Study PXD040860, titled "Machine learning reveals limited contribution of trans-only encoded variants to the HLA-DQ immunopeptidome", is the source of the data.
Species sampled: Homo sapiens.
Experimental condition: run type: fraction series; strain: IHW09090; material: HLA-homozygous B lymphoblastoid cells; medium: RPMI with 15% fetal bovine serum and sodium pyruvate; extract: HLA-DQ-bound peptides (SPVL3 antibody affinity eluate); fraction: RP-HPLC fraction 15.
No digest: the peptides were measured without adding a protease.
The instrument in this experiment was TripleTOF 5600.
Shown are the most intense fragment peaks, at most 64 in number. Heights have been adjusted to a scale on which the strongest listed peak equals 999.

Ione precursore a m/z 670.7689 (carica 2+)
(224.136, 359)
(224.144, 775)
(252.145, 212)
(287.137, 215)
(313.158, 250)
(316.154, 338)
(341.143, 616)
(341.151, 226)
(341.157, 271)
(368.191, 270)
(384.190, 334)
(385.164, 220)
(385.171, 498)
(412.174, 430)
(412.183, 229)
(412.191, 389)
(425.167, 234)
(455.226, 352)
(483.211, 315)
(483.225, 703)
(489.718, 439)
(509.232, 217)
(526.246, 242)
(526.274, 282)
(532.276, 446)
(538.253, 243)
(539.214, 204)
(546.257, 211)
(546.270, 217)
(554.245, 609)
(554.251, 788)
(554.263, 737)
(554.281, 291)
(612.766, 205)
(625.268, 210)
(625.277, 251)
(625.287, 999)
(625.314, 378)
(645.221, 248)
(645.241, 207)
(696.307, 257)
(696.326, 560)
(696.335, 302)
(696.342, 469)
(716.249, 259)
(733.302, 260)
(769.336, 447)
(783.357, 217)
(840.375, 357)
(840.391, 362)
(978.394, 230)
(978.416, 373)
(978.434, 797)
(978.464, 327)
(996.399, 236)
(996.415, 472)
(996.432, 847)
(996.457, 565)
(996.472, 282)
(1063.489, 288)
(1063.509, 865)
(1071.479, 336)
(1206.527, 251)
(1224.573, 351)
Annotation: 716.249 (y6); 483.211 (b5); 554.251 (b6); 625.287 (b7); 840.375 (b9); 455.226 (a5)
Sequences that fit:
  PNSPSAASQSYEC, good, 90%
Mods: none
Elemental formula: C54H81N15O23S
Theoretical neutral mass: 1339.5350 Da
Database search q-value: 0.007
Protein: A-kinase anchor protein 6 (AKAP6, Q13023)
Species: Homo sapiens
Measured neutral mass: 1339.523 Da
Residues the ladder does not order: P1-S5, S8-Q9, S10-C13